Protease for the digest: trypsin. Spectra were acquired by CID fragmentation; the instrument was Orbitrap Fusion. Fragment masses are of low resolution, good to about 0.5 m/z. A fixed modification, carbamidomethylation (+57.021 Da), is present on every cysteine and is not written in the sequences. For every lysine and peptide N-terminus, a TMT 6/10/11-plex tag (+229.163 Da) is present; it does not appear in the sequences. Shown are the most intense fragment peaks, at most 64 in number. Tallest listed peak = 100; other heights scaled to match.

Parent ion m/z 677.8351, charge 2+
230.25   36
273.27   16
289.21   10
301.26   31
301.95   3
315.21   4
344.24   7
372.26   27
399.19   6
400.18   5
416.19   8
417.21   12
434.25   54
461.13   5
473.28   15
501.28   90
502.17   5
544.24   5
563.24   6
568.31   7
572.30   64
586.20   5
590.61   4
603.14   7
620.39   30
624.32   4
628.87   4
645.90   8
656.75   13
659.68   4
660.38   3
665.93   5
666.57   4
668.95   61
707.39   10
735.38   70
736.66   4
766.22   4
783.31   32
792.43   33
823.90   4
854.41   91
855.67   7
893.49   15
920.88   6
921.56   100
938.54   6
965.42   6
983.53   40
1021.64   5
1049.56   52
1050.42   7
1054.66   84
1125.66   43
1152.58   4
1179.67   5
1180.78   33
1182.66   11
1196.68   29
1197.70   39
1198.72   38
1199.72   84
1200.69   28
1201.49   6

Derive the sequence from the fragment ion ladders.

With m/z 677.8351 and charge 2+, the precursor has a neutral mass of 1353.656 Da.

Here is the y series, read from the C-terminus and starting from water plus a proton (19.018):
y ion 434.25: +415.23 = an unread stretch
y ion 563.24: +128.99 = E
y ion 620.39: +57.15 = G
y ion 783.31: +162.92 = Y
y ion 854.41: +71.10 = A
y ion 983.53: +129.12 = E
y ion 1054.66: +71.13 = A
Difference between MH+ and the last y ion: 300.00 = A with the terminal +229.16

b series, read from the N-terminus, beginning at a proton (1.007):
b1 301.26: +300.25 = A with the terminal +229.16
b2 372.26: +71.00 = A
b3 501.28: +129.02 = E
b4 572.30: +71.02 = A
b5 735.38: +163.08 = Y
b6 792.43: +57.05 = G
b7 921.56: +129.13 = E
b8 1049.56: +128.00 = Q
Delta (MH+ - H2O - last b): 287.09 = possibly M + R, or T + W

These singly charged ions give only part of the sequence: AAEAYGEQ[287.09].

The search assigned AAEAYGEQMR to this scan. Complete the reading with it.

- MR: calculated 287.142, observed 287.09
Whole peptide: calculated 1353.655 Da, measured 1353.656.

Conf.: near certain
Fragment matches: 273.27 = a1; 289.21 = y2-17; 301.26 = b1; 344.24 = a2; 372.26 = b2; 416.19 = y3-18; 417.21 = y3-17; 434.25 = y3; 473.28 = a3; 501.28 = b3; 502.17 = b3 13C; 563.24 = y4; 572.30 = b4; 620.39 = y5; 668.95 = precursor-18^2; 707.39 = a5; 735.38 = b5; 783.31 = y6; 792.43 = b6; 854.41 = y7; 893.49 = a7; 921.56 = b7; 965.42 = y8-18; 983.53 = y8; 1021.64 = a8; 1049.56 = b8; 1050.42 = b8 13C; 1054.66 = y9; 1152.58 = a9